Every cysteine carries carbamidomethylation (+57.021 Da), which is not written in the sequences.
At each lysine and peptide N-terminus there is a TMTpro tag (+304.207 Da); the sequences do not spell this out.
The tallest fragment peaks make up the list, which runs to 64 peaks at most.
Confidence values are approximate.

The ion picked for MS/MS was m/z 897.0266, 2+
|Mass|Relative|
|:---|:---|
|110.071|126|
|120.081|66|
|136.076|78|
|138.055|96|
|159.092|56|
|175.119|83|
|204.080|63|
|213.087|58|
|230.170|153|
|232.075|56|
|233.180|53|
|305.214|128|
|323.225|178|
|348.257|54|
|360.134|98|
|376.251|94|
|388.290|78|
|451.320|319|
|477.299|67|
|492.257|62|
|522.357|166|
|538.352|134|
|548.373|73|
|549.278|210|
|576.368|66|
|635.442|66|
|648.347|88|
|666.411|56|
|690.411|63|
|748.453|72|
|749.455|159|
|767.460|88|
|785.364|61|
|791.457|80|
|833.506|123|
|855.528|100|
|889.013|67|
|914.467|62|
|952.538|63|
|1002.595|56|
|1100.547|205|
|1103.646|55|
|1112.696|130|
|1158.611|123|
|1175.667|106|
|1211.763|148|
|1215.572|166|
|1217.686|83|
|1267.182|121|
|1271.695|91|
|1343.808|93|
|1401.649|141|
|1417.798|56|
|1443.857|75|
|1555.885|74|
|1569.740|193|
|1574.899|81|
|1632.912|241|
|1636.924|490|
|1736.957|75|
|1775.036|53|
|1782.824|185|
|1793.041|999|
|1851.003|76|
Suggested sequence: ATVNTFGYIAK (99%)
Modified residues: only the fixed ones
Molecular formula: C71[13C]14H135N15[15N]4O22
Intensity explained: 37%
Bond coverage: 9 of 10
Protein: Splicing factor 3B subunit 1 (Sf3b1, G3V7T6)
Protein positions: 1076-1086
Taxon: Rattus norvegicus
Precursor neutral mass: 1792.039 Da
Peak identities: 1793.041 = prec, 451.320 = y1, 522.357 = y2, 305.214 = whole tag, 1158.611 = b8, 855.528 = y5, 376.251 = b1, 1271.695 = b9, 1217.686 = y8, 791.457 = b5, 136.076 = immonium Y, 548.373 = a3, 477.299 = b2, 635.442 = y3, 576.368 = b3, 120.081 = immonium F, 690.411 = b4, 1002.595 = y6, 1417.798 = y10, 1103.646 = y7, 348.257 = a1
Probably co-isolated: KFVEVMTEYNATQSK (3+), giving 538.352 = y2, 666.411 = y3, 767.460 = y4, 952.538 = y6, 1112.696 = b4, 1211.763 = b5, 1443.857 = b7

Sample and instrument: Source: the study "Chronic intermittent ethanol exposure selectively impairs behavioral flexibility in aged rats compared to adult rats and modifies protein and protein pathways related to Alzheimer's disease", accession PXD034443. Sample from Rattus norvegicus. Sample details: material: hippocampus; time: young adult (8 weeks old at start); tmt mix: ethanol gavage and water gavage rats; fraction: 15. Proteolysis was carried out with trypsin. Spectrometer: Q Exactive HF.